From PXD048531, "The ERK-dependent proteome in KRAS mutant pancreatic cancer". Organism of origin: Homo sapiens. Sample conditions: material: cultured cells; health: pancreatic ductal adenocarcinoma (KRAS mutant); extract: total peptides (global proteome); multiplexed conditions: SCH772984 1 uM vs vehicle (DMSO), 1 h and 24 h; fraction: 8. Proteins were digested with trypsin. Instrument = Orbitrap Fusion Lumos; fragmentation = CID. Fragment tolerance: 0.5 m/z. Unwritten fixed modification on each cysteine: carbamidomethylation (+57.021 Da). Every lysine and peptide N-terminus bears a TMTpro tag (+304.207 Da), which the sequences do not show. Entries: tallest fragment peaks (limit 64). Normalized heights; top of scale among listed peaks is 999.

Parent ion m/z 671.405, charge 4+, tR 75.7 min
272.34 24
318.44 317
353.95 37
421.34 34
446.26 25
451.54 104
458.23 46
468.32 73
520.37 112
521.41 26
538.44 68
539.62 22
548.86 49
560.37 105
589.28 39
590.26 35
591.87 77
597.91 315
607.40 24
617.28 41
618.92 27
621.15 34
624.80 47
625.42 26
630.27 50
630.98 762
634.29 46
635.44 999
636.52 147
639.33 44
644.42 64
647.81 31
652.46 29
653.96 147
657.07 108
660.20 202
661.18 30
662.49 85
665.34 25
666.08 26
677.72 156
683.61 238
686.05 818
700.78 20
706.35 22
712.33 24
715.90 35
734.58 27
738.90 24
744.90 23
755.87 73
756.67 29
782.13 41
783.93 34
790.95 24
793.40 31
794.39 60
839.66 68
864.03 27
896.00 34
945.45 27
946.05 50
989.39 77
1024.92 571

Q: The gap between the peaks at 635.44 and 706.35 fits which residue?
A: The spacing of 70.91 matches alanine (A), whose residue mass is 71.04.

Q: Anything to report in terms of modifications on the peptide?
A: Negative.

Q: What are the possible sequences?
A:
1) YPTQSGKPPLLVSAPSK 99%

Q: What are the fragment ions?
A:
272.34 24 n/a
318.44 317 y3^2
353.95 37 n/a
421.34 34 n/a
446.26 25 n/a
451.54 104 y1
458.23 46 n/a
468.32 73 b1
520.37 112 y2-H2O
521.41 26 n/a
538.44 68 y2
539.62 22 y2 iso1
548.86 49 n/a
560.37 105 n/a
589.28 39 n/a
590.26 35 n/a
591.87 77 n/a
597.91 315 n/a
607.40 24 n/a
617.28 41 n/a
618.92 27 n/a
621.15 34 n/a
624.80 47 n/a
625.42 26 n/a
630.27 50 n/a
630.98 762 n/a
634.29 46 n/a
635.44 999 y3
636.52 147 y3 iso1
639.33 44 n/a
644.42 64 n/a
647.81 31 n/a
652.46 29 n/a
653.96 147 n/a
657.07 108 y10^2
660.20 202 n/a
661.18 30 n/a
662.49 85 n/a
665.34 25 n/a
666.08 26 n/a
677.72 156 n/a
683.61 238 n/a
686.05 818 b7^2
700.78 20 n/a
706.35 22 y4
712.33 24 n/a
715.90 35 n/a
734.58 27 b8^2
738.90 24 n/a
744.90 23 n/a
755.87 73 n/a
756.67 29 n/a
782.13 41 n/a
783.93 34 n/a
790.95 24 n/a
793.40 31 y5
794.39 60 b4
839.66 68 b10^2
864.03 27 n/a
896.00 34 n/a
945.45 27 n/a
946.05 50 n/a
989.39 77 n/a
1024.92 571 b14^2

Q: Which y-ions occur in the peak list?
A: y1, y2, y3, y4, y5 and y10.

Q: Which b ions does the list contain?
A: b1, b4, b7, b8, b10 and b14.